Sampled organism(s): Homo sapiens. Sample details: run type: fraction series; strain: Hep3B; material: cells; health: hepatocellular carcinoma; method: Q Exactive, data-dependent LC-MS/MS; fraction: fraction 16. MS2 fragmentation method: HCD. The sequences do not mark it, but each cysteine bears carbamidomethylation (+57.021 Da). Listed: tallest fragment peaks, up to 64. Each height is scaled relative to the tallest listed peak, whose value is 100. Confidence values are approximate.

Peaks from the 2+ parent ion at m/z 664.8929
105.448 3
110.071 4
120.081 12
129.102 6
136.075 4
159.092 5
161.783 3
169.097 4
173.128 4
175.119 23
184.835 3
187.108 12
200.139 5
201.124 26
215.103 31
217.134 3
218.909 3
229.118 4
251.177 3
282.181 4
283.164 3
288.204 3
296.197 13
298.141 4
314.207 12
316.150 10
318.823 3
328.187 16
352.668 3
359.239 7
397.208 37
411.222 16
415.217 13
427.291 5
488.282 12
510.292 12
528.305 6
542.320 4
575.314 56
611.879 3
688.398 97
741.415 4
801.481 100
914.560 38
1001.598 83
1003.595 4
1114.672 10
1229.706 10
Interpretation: VDISLILSEAIR [near certain, 99%]
Error: +0.1 ppm
Explained intensity: 86%
Protein: Phosphoribosyl pyrophosphate synthase-associated protein 1 (PRPSAP1, Q14558)
Residues: 326-337
Assigned peaks:
105.448 3 ?
110.071 4 ?
120.081 12 ?
129.102 6 ?
136.075 4 ?
159.092 5 ?
161.783 3 ?
169.097 4 ?
173.128 4 int(IS-CO)
175.119 23 y1
184.835 3 ?
187.108 12 a2
200.139 5 ?
201.124 26 int(IS)
215.103 31 b2
217.134 3 ?
218.909 3 ?
229.118 4 int(DI)
251.177 3 ?
282.181 4 ?
283.164 3 ?
288.204 3 y2
296.197 13 int(ISL-H2O)
298.141 4 int(DIS-H2O)
314.207 12 int(ISL)
316.150 10 int(DIS)
318.823 3 ?
328.187 16 b3
352.668 3 ?
359.239 7 y3
397.208 37 b4-H2O
411.222 16 ?
415.217 13 b4
427.291 5 int(ISLI)
488.282 12 y4
510.292 12 b5-H2O
528.305 6 b5
542.320 4 ?
575.314 56 y5
611.879 3 ?
688.398 97 y6
741.415 4 ?
801.481 100 y7
914.560 38 y8
1001.598 83 y9
1003.595 4 ?
1114.672 10 y10
1229.706 10 y11